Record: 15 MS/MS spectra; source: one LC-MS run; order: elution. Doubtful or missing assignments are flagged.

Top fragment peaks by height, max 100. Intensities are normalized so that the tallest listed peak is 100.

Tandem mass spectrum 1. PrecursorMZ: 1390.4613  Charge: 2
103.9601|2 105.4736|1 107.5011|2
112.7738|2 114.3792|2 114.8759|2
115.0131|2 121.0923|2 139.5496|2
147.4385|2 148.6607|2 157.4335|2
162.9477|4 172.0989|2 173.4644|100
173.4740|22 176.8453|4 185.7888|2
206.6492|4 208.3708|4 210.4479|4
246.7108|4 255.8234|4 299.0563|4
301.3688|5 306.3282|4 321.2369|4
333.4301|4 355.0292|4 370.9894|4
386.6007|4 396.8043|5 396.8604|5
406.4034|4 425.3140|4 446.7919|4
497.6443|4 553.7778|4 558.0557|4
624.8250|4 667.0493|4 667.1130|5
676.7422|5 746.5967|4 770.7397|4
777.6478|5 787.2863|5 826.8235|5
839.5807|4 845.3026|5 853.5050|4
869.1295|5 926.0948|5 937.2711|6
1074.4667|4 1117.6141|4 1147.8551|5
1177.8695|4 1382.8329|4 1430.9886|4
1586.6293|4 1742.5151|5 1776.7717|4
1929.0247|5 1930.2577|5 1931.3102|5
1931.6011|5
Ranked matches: unassigned

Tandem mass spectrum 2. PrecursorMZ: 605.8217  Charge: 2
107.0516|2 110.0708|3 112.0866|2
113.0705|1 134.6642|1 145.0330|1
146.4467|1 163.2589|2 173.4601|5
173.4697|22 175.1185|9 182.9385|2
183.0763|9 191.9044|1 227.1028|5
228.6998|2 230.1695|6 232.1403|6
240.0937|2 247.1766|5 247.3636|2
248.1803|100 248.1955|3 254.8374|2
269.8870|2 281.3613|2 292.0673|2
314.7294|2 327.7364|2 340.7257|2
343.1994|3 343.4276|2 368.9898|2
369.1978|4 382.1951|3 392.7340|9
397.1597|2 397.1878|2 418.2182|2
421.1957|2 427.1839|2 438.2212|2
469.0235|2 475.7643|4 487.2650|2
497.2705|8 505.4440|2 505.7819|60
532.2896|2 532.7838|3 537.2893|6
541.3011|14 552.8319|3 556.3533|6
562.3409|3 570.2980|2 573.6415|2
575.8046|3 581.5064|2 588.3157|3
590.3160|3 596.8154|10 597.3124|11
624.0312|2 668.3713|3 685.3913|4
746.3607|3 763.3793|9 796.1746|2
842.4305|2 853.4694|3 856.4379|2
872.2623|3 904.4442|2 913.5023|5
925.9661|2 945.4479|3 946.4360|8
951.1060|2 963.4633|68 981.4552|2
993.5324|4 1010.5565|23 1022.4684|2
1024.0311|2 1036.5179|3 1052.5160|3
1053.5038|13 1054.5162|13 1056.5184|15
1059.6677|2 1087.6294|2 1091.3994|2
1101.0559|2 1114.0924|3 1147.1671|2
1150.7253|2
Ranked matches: no confident match

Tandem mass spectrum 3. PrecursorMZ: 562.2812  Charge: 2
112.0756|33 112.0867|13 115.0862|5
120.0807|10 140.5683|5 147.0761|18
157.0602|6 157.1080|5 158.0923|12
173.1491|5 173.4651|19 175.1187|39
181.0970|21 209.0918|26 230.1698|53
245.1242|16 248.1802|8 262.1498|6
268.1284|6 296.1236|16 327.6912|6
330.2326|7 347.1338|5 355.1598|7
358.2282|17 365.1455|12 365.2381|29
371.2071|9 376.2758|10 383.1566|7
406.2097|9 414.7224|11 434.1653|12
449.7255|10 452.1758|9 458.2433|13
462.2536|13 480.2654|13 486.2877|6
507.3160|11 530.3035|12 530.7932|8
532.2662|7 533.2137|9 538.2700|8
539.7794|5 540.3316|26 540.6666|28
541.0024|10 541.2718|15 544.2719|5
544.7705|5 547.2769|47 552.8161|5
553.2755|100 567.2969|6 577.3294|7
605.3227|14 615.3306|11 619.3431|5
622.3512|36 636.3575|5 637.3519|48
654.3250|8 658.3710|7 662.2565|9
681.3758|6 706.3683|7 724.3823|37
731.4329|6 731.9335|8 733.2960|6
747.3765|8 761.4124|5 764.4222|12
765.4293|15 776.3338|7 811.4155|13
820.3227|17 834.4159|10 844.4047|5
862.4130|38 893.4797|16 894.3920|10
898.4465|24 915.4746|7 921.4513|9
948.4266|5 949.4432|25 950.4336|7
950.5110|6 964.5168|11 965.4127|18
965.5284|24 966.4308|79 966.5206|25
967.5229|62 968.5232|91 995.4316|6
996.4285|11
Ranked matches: none found

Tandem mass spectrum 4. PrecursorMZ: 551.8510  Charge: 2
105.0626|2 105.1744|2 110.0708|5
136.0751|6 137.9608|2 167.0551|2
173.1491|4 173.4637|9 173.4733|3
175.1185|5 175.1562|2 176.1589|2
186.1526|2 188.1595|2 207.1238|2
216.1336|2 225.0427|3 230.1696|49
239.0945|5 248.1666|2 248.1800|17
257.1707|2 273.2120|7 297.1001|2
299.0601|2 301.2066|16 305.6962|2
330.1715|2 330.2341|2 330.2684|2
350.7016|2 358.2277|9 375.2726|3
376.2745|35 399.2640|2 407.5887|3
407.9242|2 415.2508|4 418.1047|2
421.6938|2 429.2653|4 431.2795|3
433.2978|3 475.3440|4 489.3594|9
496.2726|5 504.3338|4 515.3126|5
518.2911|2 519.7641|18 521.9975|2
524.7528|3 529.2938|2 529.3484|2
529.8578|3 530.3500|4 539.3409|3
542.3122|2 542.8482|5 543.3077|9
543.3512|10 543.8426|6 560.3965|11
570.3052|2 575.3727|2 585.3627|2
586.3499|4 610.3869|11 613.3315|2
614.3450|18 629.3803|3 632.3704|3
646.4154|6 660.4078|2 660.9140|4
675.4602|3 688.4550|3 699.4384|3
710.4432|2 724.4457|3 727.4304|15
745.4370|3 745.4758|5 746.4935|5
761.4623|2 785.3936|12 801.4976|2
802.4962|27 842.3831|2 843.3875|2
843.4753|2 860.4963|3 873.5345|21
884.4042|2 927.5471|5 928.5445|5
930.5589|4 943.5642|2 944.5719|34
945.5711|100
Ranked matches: no reliable match

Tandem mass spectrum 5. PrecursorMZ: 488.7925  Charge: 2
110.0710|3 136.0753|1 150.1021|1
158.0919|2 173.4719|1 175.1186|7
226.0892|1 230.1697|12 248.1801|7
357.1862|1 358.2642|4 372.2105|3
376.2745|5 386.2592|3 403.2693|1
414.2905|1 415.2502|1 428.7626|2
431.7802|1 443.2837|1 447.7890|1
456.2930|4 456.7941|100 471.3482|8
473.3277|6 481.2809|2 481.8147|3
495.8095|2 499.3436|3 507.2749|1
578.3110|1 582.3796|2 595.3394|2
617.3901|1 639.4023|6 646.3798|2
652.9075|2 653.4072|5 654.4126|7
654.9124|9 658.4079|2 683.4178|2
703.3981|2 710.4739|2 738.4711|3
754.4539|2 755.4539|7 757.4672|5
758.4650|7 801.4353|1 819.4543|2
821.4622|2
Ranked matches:
  (tmt)-GVIM(ox)GVR	85%
  anything else	15%
Mods: a TMT 6/10/11-plex tag on the N-terminus and oxidation on M4
Calculated mass: 975.5738 Da
Precursor mass error: -3.5 ppm
Protein's organism: Chaetomium thermophilum
Fragment assignments: 175.1186 [y1+ +R], 386.2592 [b2+ +(tmt)-GV], 499.3436 [b3+ +I], 646.3798 [b4+ +M(ox)], 703.3981 [b5+ +G], 158.0919 [y1-NH3+], 582.3796 [b4-CH4SO+], 639.4023 [b5-CH4SO+], 738.4711 [b6-CH4SO+], 358.2642 [a2+], 471.3482 [a3+], 456.7941 [prec-CH4SO++], 230.1697 [intact tag]

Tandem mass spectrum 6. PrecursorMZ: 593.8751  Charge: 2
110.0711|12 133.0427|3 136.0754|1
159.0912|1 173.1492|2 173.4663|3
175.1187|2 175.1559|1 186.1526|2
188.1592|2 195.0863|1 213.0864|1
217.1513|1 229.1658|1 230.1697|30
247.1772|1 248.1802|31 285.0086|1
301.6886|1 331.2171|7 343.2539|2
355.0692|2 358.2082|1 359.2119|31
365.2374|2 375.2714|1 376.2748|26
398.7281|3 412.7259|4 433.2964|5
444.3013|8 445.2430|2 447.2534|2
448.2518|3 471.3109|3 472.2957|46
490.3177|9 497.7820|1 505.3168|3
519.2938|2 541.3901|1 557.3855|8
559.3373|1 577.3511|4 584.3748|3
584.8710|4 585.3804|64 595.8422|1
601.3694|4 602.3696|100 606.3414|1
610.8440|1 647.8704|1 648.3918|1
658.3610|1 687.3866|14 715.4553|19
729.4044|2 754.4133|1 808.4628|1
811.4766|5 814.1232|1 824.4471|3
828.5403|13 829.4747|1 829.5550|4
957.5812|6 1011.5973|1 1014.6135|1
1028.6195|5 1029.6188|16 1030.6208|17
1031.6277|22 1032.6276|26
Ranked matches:
  (tmt)-LELGTLRR	30%
  anything else	70%
Fragment assignments: 175.1187 [y1+ +R], 331.2171 [y2+ +R], 444.3013 [y3+ +L], 602.3696 [y5+ +GT], 301.6886 [y5++], 715.4553 [y6+ +L], 343.2539 [b1+ +(tmt)-L], 472.2957 [b2+ +E], 585.3804 [b3+ +L], 557.3855 [a3+], 584.8710 [prec-H2O++], 230.1697 [intact tag]

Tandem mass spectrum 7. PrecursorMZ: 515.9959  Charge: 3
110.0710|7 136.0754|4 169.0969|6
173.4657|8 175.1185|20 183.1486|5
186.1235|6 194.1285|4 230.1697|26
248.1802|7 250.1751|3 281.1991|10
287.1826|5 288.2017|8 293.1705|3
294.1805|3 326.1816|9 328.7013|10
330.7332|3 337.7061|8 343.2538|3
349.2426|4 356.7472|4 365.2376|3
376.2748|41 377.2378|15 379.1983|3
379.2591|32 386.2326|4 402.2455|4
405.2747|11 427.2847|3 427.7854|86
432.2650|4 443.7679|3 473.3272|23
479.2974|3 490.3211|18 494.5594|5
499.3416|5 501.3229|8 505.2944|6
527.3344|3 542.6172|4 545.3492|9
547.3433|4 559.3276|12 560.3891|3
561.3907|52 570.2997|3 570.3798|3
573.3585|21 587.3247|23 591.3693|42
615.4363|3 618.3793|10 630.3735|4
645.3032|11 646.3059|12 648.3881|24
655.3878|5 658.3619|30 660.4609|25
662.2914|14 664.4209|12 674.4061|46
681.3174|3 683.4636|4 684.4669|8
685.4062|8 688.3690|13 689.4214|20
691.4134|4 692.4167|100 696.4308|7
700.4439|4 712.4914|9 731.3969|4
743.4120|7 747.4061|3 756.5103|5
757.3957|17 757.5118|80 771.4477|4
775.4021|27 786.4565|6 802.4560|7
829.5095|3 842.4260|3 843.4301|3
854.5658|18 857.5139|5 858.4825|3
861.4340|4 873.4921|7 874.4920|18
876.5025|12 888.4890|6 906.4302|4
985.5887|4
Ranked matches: none found

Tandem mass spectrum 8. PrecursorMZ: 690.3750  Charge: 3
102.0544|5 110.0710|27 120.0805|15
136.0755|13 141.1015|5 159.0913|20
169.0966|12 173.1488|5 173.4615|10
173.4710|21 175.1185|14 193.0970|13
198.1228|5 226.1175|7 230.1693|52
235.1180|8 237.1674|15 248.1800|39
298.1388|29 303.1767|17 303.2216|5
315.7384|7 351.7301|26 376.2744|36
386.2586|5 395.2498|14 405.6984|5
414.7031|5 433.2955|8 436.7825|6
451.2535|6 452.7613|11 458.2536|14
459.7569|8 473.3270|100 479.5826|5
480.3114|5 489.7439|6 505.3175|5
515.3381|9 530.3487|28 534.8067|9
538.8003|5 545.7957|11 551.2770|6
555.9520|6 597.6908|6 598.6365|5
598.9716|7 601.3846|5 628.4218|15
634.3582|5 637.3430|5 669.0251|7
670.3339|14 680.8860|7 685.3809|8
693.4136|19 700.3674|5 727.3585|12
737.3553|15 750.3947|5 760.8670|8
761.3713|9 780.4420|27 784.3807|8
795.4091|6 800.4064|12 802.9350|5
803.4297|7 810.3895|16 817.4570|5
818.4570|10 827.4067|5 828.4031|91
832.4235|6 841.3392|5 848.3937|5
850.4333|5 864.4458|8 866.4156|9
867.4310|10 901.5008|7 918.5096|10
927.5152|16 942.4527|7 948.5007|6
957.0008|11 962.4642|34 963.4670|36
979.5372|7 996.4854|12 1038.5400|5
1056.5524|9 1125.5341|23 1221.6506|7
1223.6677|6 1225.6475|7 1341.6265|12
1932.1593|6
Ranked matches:
  (tmt)-LHLEAADADDAWK(tmt)R	25%
  anything else	75%
Fragment assignments: 175.1185 [y1+ +R], 395.2498 [y4++ +AWK(tmt)], 452.7613 [y5++ +D], 545.7957 [y7++ +AD], 795.4091 [y12++], 480.3114 [b2+ +(tmt)-LH], 979.5372 [b7+], 102.0544 [immonium E], 110.0710 [immonium H], 159.0913 [immonium W], 230.1693 [intact tag]

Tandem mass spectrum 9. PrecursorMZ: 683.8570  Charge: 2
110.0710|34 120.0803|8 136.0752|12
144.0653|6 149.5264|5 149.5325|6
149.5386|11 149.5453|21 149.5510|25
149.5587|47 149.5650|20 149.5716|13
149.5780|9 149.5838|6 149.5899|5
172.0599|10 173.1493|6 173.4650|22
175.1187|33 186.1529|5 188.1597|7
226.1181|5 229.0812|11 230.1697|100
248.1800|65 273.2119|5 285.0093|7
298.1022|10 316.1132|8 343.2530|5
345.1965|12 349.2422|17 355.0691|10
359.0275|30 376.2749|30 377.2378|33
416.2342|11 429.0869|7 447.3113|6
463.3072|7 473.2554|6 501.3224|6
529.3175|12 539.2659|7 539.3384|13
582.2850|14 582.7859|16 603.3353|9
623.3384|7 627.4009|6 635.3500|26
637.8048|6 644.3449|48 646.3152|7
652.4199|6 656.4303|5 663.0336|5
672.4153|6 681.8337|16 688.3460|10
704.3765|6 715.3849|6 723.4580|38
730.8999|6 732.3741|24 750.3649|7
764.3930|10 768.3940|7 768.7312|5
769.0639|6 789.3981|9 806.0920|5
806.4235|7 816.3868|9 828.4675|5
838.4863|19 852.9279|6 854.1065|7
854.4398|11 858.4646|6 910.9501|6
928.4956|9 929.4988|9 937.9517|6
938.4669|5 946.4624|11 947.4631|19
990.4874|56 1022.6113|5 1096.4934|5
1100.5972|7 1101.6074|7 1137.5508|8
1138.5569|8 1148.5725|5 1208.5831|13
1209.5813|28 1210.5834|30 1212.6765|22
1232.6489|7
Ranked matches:
  (tmt)-FPEEPVYTR	40%
  anything else	60%
Fragment assignments: 175.1187 [y1+ +R], 635.3500 [y5+], 764.3930 [y6+ +E], 990.4874 [y8+ +PE], 377.2378 [b1+ +(tmt)-F], 603.3353 [b3+ +PE], 732.3741 [b4+ +E], 928.4956 [b6+ +PV], 349.2422 [a1+], 704.3765 [a4+], 120.0803 [immonium F], 136.0752 [immonium Y], 230.1697 [intact tag], 929.4988 [b6+ iso1]

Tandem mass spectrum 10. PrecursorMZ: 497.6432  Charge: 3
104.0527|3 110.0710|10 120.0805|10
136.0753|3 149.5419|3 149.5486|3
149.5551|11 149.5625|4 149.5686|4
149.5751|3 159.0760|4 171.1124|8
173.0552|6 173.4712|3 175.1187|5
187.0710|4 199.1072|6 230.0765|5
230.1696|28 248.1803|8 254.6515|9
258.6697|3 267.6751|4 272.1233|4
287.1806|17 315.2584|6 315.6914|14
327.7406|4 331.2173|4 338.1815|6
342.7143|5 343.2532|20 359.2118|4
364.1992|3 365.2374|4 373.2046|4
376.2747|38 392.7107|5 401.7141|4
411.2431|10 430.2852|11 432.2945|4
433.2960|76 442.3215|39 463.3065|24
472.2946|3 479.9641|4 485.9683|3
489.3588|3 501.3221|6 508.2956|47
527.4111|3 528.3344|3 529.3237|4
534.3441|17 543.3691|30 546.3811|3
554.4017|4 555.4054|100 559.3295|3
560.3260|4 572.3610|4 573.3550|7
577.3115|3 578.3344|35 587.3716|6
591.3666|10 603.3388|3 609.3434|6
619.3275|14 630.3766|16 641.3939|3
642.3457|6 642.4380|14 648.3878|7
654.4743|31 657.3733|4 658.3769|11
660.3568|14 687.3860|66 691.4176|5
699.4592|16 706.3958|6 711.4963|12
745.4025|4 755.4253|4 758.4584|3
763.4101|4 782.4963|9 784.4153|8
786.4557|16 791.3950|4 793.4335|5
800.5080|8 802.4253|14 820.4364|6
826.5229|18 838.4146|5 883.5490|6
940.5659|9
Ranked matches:
  (tmt)-TVLVGTLDSK(tmt)	99%
Mods: a TMT 6/10/11-plex tag on the N-terminus and a TMT 6/10/11-plex tag on K10
Calculated mass: 1489.9121 Da
Precursor mass error: -2.9 ppm
Protein's organism: Chaetomium thermophilum
Fragment assignments: 376.2747 [y1+ +K(tmt)], 463.3065 [y2+ +S], 578.3344 [y3+ +D], 691.4176 [y4+ +L], 331.2173 [b1+ +(tmt)-T], 430.2852 [b2+ +V], 543.3691 [b3+ +L], 642.4380 [b4+ +V], 699.4592 [b5+ +G], 800.5080 [b6+ +T], 560.3260 [y3-H2O+], 782.4963 [b6-H2O+], 230.1696 [intact tag]

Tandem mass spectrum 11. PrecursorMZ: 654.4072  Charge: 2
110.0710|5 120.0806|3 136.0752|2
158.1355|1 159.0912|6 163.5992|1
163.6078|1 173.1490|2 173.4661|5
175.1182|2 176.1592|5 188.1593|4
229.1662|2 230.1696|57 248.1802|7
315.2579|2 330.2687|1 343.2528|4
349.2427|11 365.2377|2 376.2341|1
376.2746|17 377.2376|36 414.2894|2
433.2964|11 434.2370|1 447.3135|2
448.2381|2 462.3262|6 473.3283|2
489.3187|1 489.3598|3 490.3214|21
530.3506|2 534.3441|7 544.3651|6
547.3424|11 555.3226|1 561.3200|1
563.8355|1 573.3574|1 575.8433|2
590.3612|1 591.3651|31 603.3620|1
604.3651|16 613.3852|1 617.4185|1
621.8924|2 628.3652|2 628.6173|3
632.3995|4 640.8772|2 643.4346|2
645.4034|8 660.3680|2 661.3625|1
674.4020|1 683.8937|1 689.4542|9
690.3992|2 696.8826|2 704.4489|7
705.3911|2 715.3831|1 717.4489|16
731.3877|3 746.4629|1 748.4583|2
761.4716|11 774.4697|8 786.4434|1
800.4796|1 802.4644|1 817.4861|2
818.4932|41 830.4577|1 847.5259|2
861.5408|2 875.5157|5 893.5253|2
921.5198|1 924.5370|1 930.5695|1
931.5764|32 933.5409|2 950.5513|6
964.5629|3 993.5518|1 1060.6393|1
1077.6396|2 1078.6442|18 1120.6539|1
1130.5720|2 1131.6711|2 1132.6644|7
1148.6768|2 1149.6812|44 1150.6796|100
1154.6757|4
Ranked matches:
  (tmt)-FIVQSGAK(tmt)	30%
  (tmt)-FIVQGSAK(tmt)	5%
  anything else	65%
Fragment assignments (top candidate): 376.2746 [y1+ +K(tmt)], 447.3135 [y2+ +A], 591.3651 [y4+ +SG], 818.4932 [y6+ +VQ], 931.5764 [y7+ +I], 377.2376 [b1+ +(tmt)-F], 490.3214 [b2+ +I], 717.4489 [b4+ +VQ], 573.3574 [y4-H2O+], 800.4796 [y6-H2O+], 349.2427 [a1+], 462.3262 [a2+], 689.4542 [a4+], 645.4034 [prec-H2O++], 120.0806 [immonium F], 230.1696 [intact tag]

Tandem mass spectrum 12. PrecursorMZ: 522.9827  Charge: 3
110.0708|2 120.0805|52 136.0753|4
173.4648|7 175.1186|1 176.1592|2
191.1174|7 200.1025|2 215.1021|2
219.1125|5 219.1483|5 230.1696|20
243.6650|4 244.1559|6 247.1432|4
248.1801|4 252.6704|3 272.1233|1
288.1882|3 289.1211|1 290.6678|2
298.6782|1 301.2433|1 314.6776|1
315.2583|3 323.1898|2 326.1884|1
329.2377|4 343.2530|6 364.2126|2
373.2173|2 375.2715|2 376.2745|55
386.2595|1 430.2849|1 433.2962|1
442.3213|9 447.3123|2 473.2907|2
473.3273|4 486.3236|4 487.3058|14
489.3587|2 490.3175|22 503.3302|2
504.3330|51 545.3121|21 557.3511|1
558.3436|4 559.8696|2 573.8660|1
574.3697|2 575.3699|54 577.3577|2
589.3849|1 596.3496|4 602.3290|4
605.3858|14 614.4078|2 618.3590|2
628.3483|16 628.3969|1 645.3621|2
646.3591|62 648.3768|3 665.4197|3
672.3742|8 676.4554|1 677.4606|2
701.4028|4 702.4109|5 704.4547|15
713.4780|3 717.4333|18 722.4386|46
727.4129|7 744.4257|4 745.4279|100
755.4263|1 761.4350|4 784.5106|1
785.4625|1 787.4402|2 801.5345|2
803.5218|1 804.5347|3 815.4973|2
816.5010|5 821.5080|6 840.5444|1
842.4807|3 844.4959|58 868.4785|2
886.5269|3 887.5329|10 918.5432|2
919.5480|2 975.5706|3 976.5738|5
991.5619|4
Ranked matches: not identified
Several fragments fit a peptide of similar m/z: (tmt)-LSDTVVFAQK(tmt) (3+), giving 376.2745 [y1+], 430.2849 [b2+], 504.3330 [y2+], 545.3121 [b3+], 575.3699 [y3+], 646.3591 [b4+], 722.4386 [y4+], 745.4279 [b5+], 821.5080 [y5+], 844.4959 [b6+], 991.5619 [b7+]

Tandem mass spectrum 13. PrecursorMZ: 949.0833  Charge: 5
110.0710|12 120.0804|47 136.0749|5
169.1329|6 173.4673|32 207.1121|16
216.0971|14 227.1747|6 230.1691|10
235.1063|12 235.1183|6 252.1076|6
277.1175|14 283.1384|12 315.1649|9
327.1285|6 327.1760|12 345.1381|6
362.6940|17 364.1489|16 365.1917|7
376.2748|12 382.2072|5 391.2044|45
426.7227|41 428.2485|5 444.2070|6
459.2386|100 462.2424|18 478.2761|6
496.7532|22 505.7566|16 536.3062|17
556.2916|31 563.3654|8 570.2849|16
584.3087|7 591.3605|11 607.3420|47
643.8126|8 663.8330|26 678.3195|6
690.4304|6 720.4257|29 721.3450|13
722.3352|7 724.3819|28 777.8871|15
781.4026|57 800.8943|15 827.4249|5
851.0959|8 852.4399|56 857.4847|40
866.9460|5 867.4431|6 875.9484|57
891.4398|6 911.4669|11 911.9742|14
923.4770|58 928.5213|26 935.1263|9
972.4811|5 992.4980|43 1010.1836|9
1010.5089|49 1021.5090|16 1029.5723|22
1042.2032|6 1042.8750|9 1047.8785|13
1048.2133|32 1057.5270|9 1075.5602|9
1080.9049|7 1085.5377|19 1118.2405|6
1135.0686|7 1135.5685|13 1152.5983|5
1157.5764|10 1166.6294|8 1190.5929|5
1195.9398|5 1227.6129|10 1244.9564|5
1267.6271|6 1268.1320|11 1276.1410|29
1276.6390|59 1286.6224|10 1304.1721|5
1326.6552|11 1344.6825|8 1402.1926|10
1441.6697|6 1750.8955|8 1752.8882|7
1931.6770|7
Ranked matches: not identified

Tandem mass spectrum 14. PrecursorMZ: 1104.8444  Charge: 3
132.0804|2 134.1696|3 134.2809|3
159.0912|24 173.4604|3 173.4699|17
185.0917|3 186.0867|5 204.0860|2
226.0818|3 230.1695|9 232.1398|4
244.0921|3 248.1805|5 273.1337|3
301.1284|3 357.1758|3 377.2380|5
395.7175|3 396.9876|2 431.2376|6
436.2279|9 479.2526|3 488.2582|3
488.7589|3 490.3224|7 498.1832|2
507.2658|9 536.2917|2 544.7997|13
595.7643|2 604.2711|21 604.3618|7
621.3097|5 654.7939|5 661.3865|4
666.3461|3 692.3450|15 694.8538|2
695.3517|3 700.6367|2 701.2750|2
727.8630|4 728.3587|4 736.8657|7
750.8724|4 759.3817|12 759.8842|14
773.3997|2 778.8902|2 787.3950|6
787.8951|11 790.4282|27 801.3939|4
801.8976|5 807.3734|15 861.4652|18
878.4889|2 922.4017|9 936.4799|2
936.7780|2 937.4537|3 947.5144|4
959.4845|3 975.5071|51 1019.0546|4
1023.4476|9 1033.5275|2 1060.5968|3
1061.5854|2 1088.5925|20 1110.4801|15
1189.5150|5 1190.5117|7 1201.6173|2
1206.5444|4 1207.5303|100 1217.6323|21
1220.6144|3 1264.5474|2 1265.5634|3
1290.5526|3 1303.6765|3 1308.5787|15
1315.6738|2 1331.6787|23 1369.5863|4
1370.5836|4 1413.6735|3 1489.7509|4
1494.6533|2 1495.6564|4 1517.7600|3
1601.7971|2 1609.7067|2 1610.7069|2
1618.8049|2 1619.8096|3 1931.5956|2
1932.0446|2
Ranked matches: unassigned

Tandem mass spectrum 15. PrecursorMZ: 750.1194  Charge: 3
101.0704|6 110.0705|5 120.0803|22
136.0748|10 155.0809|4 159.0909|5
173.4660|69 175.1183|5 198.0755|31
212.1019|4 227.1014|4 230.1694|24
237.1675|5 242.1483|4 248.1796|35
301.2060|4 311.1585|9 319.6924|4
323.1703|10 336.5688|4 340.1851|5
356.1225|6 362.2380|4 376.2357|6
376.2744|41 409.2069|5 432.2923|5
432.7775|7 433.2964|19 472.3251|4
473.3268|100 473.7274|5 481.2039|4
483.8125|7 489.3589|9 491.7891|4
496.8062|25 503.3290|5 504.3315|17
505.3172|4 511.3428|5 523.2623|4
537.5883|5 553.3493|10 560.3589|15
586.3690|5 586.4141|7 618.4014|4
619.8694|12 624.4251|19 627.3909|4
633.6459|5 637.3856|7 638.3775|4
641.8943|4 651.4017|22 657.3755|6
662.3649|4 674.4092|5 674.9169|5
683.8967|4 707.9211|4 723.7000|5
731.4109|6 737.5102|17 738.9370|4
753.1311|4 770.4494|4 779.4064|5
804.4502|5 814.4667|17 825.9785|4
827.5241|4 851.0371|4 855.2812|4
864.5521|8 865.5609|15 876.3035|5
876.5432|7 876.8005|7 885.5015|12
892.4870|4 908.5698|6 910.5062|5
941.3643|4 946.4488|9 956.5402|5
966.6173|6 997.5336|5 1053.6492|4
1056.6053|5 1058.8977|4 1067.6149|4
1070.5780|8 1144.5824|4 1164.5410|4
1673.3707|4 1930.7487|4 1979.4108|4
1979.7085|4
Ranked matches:
  (tmt)-TVHALLQILEEWLPK(tmt)	95%
Mods: a TMT 6/10/11-plex tag on the N-terminus and a TMT 6/10/11-plex tag on K15
Calculated mass: 2247.3397 Da
Precursor mass error: -1.5 ppm
Protein's organism: Chaetomium thermophilum
Fragment assignments: 376.2744 [y1+ +K(tmt)], 473.3268 [y2+ +P], 237.1675 [y2++], 586.4141 [y3+ +L], 638.3775 [b4+], 319.6924 [b4++], 376.2357 [b5++ +L], 864.5521 [b6+ +L], 432.7775 [b6++], 496.8062 [b7++ +Q], 553.3493 [b8++ +I], 674.4092 [b10++ +LE], 738.9370 [b11++ +E], 619.8694 [y8-H2O++], 683.8967 [y9-H2O++], 101.0704 [immonium Q], 110.0705 [immonium H], 159.0909 [immonium W], 230.1694 [intact tag], 674.9169 [b10++ iso1]
Likely interfering peptide: (tmt)-APIILQTSQGGAAYFAGK(tmt) (3+), giving 433.2964 [y2+], 504.3315 [y3+], 511.3428 [b3+], 624.4251 [b4+], 651.4017 [y4+], 737.5102 [b5+], 814.4667 [y5+], 885.5015 [y6+], 956.5402 [y7+], 966.6173 [b7+], 1053.6492 [b8+], 1070.5780 [y9+]

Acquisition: Organism of origin: Thermochaetoides thermophila. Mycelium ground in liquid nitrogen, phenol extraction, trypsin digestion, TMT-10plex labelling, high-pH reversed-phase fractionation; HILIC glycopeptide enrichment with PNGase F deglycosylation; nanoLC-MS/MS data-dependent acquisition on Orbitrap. Sample conditions: strain: CGMCC 3.17990; material: mycelium; medium: CCM medium; time: 3 days growth; temperature: 30, 50 and 55 °C mixed in one TMT set; fraction: 13. Cleaved with trypsin. Spectra were recorded on Q Exactive Plus using HCD fragmentation.